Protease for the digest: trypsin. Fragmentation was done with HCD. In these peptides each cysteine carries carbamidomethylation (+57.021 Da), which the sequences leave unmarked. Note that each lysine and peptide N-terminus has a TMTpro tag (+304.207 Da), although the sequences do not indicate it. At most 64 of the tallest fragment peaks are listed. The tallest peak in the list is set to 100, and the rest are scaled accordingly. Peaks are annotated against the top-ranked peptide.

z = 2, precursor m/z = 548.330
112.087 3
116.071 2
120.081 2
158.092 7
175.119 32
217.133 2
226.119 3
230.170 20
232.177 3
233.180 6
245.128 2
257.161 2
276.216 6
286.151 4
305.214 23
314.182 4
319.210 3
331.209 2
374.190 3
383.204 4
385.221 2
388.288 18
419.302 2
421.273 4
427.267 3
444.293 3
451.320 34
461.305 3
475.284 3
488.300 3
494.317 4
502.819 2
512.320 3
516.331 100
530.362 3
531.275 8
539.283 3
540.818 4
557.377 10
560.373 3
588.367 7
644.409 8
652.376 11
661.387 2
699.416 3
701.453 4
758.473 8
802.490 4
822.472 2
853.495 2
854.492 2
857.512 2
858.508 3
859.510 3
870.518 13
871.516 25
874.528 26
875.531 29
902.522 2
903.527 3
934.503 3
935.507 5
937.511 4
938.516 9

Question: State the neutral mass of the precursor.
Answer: (m/z − 1.00728) × 2 = 1094.645 Da.

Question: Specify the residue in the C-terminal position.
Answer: Arginine, written R.

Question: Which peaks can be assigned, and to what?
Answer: 175.119 is y1+, 331.209 is y3+, 444.293 is y4+, 557.377 is y5+, 644.409 is y6+, 539.283 is b2+, 822.472 is b5+, 158.092 is y1-NH3+, 257.161 is y2-NH3+, 314.182 is y3-NH3+, 427.267 is y4-NH3+, 475.284 is b2-CH4SO+, 588.367 is b3-CH4SO+, 701.453 is b4-CH4SO+, 758.473 is b5-CH4SO+, 903.527 is b6-H2O+, 516.331 is precursor-CH4SO++, 112.087 is immonium R-NH3, 305.214 is tag ion

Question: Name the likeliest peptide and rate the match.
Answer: M(+15.99)SILGVR [very high]

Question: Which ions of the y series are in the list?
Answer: y1, y3, y4, y5 and y6.

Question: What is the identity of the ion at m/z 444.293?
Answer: The identity of the m/z 444.293 peak is y4+: the last 4 residues (LGVR), charge 1+.

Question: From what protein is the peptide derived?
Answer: DNA repair protein RAD50 (RAD50, Q92878, Homo sapiens), residues 7 to 13.

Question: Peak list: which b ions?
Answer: b2 and b5.